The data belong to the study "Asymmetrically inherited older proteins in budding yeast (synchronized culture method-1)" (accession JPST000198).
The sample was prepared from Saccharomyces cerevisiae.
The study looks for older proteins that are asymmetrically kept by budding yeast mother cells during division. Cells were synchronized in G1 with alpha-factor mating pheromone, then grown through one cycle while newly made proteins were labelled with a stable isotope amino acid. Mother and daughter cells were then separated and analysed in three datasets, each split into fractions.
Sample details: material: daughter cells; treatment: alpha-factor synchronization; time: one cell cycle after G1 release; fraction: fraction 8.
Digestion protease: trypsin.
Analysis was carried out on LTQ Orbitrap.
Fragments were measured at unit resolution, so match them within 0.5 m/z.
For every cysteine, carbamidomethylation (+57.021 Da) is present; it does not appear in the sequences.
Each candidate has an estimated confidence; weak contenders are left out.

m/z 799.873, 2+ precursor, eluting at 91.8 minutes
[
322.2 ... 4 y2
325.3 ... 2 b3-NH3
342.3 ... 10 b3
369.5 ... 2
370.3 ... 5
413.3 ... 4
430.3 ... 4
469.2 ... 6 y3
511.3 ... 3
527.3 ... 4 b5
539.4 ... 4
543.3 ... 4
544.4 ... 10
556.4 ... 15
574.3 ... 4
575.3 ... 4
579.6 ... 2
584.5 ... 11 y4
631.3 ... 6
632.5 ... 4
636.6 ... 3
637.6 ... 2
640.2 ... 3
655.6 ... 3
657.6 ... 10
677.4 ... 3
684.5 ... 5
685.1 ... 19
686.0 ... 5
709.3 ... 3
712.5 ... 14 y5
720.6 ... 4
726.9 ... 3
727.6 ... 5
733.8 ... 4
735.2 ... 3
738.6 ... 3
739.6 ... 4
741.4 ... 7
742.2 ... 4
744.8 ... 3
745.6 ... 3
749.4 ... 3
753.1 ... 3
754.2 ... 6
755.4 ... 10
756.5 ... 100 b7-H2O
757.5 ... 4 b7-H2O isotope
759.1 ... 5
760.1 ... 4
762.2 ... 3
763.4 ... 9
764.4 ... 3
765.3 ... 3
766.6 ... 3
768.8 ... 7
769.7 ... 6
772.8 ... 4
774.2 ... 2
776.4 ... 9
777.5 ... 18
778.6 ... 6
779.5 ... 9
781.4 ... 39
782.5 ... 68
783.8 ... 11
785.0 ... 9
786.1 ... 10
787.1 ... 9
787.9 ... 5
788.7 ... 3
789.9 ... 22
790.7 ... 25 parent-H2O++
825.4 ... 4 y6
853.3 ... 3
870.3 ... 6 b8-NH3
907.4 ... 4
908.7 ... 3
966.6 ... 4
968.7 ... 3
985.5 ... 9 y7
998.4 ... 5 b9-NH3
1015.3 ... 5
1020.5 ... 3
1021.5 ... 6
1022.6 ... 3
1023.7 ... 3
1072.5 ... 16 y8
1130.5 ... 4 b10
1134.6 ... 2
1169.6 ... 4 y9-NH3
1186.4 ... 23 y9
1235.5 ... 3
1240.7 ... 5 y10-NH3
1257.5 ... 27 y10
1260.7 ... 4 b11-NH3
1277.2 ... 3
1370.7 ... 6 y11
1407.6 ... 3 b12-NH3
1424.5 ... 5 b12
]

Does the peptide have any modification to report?
No.

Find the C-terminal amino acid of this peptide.
Residue: arginine (R).

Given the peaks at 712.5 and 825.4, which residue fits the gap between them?
Subtraction gives 112.9, which matches the residue mass of leucine or isoleucine (L/I) (113.1).

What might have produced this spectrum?
NNLANSCIQDFFR 99%

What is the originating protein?
Serine/threonine-protein phosphatase 4 regulatory subunit 3 (PSY2, P40164), residues 697 to 709.